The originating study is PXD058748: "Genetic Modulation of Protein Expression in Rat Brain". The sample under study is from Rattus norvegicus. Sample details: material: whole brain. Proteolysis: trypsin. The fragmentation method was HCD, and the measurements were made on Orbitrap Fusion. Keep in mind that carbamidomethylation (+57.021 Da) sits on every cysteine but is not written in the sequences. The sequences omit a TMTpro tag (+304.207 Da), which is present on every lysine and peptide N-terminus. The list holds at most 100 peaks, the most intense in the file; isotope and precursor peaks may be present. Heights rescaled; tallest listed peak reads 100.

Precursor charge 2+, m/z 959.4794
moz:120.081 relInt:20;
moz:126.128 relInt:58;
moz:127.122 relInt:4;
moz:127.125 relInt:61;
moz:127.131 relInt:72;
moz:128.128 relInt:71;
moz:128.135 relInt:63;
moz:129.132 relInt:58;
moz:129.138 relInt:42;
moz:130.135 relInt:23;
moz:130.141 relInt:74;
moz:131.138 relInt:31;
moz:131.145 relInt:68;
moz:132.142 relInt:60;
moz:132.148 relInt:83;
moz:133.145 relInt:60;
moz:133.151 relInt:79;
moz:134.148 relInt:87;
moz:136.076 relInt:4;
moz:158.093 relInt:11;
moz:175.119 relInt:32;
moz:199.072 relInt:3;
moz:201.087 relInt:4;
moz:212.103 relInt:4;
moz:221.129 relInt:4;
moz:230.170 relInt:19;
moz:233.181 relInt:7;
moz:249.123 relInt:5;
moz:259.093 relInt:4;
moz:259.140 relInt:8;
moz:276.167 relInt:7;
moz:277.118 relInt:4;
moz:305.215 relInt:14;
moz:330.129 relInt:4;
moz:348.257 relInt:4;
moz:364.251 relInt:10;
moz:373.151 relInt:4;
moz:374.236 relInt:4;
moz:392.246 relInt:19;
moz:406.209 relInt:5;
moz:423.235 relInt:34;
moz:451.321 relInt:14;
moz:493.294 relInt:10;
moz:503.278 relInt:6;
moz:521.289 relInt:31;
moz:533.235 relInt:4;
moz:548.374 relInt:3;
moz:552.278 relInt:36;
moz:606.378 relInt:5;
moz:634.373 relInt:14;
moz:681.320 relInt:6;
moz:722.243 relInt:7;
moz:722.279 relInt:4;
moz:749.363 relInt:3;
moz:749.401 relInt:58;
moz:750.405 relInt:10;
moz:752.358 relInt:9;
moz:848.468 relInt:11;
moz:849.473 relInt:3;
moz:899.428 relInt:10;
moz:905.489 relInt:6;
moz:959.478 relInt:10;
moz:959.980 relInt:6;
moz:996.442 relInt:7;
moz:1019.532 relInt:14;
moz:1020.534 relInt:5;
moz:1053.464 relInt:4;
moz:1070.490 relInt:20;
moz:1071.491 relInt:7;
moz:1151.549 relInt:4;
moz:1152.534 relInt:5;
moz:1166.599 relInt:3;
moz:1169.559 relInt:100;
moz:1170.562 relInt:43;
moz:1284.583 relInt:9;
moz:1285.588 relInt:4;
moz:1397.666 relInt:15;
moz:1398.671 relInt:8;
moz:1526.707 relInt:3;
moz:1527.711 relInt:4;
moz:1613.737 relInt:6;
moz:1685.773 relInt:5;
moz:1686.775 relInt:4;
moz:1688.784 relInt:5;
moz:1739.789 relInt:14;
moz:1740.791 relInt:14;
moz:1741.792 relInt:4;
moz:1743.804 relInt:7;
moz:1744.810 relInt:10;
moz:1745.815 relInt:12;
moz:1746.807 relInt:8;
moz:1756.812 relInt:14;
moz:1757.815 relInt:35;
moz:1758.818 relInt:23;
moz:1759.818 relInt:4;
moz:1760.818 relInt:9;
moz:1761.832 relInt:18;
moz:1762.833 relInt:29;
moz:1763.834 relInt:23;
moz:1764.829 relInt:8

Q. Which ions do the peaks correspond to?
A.
mz,ion
175.119,y1 +R
276.167,y2 +T
423.235,y3 +F
552.278,y4 +E
681.320,y5 +E
752.358,y6 +A
899.428,y7 +F
1070.490,y9 +GN
1169.559,y10 +V
1284.583,y11 +D
1397.666,y12 +L
1526.707,y13 +E
392.246,b1 +S
521.289,b2 +E
634.373,b3 +L
749.401,b4 +D
848.468,b5 +V
905.489,b6 +G
1019.532,b7 +N
1166.599,b8 +F
158.093,y1-NH3
259.140,y2-NH3
406.209,y3-NH3
996.442,y8-NH3
1053.464,y9-NH3
1151.549,y10-H2O
1152.534,y10-NH3
503.278,b2-H2O
364.251,a1
493.294,a2
606.378,a3
959.478,prec++
201.087,internal-AE
221.129,internal-FT-CO
249.123,internal-FT
259.093,internal-EE
277.118,internal-EF
330.129,internal-AEE
120.081,Imm-F
305.215,tag ion
126.128,reporter ion
127.122,reporter ion
127.125,reporter ion
127.131,reporter ion
128.128,reporter ion
128.135,reporter ion
129.132,reporter ion
129.138,reporter ion
130.135,reporter ion
130.141,reporter ion
131.138,reporter ion
131.145,reporter ion
132.142,reporter ion
132.148,reporter ion
133.145,reporter ion
133.151,reporter ion
134.148,reporter ion
750.405,b4 isotope
849.473,b5 isotope
959.980,prec++ isotope
1020.534,b7 isotope
1071.491,y9 isotope
1170.562,y10 isotope
1285.588,y11 isotope
1398.671,y12 isotope
1527.711,y13 isotope

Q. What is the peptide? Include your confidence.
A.
1) SELDVGNFAEEFTR, probability 99%